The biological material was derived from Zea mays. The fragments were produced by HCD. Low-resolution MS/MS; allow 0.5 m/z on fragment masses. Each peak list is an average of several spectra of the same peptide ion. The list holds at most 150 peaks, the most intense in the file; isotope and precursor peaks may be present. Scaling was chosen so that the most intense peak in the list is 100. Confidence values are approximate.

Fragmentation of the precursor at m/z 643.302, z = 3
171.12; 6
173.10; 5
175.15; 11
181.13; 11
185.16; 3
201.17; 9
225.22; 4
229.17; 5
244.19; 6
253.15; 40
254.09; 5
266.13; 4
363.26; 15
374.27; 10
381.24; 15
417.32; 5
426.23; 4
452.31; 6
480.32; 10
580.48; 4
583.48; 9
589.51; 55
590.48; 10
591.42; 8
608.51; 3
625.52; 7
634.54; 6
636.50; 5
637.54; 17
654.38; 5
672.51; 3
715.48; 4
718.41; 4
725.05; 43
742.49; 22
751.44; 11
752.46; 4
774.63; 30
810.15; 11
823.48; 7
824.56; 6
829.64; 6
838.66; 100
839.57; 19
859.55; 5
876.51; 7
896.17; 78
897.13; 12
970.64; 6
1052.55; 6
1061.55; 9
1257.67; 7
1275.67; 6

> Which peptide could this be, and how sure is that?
{"HDGAVGVDVSDERVEMGR": "near certain, 99%"}

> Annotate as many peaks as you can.
mz,ion
175.15,y1
225.22,a2
253.15,b2
363.26,y3
374.27,y6++
381.24,b4
452.31,a5
480.32,b5
580.48,y10-H2O++
589.51,y10++
636.50,b7
637.54,p-H2O+++
725.05,y13++
751.44,b8
752.46,b8 M+1
774.63,y14++ or b15-H2O++
810.15,y15++
829.64,y16-H2O++
838.66,y16++
859.55,y7-NH3
876.51,y7
896.17,y17++
1052.55,b11
1061.55,y9-NH3
1275.67,y11-NH3

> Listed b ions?
b2, b4, b5, b7, b8 and b11.

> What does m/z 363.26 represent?
That peak, m/z 363.26, is y3: the last 3 residues (MGR), charge 1+.